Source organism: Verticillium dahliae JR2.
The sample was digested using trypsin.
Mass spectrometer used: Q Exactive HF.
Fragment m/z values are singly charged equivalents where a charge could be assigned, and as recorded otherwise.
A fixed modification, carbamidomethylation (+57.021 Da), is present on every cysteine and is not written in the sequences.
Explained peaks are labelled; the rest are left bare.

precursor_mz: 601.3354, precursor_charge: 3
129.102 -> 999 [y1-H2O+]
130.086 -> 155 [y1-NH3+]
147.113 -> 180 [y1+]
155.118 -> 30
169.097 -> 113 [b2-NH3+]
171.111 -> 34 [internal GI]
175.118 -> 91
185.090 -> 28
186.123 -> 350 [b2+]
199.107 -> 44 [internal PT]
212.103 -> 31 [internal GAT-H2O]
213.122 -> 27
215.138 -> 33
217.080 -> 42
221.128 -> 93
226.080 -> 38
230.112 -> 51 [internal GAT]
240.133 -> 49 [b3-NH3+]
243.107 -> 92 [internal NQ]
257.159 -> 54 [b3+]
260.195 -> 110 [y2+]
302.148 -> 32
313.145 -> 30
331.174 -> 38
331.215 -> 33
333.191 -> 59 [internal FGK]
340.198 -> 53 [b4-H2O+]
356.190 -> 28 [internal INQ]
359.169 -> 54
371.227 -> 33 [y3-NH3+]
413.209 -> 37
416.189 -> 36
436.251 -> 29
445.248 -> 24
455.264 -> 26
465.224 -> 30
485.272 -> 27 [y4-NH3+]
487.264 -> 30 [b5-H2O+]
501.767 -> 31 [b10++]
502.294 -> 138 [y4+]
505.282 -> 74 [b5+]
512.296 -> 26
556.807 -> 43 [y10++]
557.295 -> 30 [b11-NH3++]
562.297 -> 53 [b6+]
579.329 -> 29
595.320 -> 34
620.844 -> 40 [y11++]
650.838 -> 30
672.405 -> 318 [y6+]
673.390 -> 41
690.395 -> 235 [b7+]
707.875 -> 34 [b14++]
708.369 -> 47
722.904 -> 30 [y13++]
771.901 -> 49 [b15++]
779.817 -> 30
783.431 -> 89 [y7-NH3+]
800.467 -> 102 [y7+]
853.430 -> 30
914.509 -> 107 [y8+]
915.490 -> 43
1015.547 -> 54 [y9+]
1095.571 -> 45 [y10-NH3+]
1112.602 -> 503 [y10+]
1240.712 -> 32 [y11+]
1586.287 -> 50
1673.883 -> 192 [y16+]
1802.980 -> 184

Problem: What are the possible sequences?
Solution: KGATFGKPTNQGINQLK
ID confidence: 99%
Close rivals: none

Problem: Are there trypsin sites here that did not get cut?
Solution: After K1; 1 in total.